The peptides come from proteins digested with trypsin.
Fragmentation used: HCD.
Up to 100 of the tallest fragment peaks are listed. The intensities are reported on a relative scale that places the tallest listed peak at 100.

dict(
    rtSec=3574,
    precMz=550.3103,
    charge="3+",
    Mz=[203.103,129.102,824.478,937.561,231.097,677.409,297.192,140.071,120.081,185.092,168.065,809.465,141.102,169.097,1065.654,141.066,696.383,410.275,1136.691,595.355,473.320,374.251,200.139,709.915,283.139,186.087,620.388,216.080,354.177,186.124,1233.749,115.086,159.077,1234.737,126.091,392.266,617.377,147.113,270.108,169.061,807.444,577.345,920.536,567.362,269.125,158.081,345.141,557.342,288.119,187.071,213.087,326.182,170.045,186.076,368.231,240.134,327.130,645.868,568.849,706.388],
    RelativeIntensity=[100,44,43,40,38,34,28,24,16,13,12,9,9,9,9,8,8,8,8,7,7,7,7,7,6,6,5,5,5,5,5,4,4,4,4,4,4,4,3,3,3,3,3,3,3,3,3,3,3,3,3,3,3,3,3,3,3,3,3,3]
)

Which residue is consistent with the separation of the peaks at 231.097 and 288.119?
Taking the difference yields 57.022, in agreement with glycine (G), residue mass 57.021.

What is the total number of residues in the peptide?
Length: 16 residues.

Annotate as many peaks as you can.
147.113 is y1, 374.251 is y3, 473.320 is y4, 620.388 is y5, 677.409 is y6, 824.478 is y7, 937.561 is y8, 1065.654 is y9, 1136.691 is y10, 568.849 is y10 2+, 1233.749 is y11, 617.377 is y11 2+, 709.915 is y14 2+, 231.097 is b2, 288.119 is b3, 345.141 is b4, 129.102 is y1-H2O, 920.536 is y8-NH3, 213.087 is b2-H2O, 270.108 is b3-H2O, 327.130 is b4-H2O, 203.103 is a2, 141.102 is internal-AP-CO, 159.077 is internal-EG-CO, 169.061 is internal-EG-H2O, 169.097 is internal-AP, 186.087 is internal-GGA, 187.071 is internal-EG, 200.139 is internal-AK, 240.134 is internal-APA, 283.139 is internal-GGAP, 297.192 is internal-PAK, 368.231 is internal-APAK, 410.275 is internal-PAKL, 557.342 is internal-PAKLF, 120.081 is F immonium

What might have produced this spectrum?
* TEGGAPAKLFGFVARK [high, 99%]

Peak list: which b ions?
b2, b3 and b4.

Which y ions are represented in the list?
y1, y3, y4, y5, y6, y7, y8, y9, y10, y11 and y14.